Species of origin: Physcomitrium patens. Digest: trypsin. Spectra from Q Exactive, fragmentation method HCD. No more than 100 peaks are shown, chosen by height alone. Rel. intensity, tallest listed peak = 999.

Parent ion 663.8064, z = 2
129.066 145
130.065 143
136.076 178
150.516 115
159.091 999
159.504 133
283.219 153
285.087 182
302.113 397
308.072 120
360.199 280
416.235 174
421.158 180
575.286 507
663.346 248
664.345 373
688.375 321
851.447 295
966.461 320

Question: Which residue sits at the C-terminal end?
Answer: Arginine [R].

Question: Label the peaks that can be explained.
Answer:
y3 360.199
y5 575.286
y6 688.375
y7 851.447
y8 966.461
internal WD 302.113
imm. Y 136.076
imm. W 159.091

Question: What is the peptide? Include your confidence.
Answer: SSWDYISQGQR
Match confidence: very strong

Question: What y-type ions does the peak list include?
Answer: y3, y5, y6, y7 and y8.

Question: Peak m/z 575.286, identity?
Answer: Identity of m/z 575.286: y5 - the last 5 residues (SQGQR), charge 1+.

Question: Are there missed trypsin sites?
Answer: Zero missed sites.

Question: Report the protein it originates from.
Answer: Ribulose bisphosphate carboxylase/oxygenase activase, chloroplastic (LOC112290569, A9RES5), residues 109 to 119.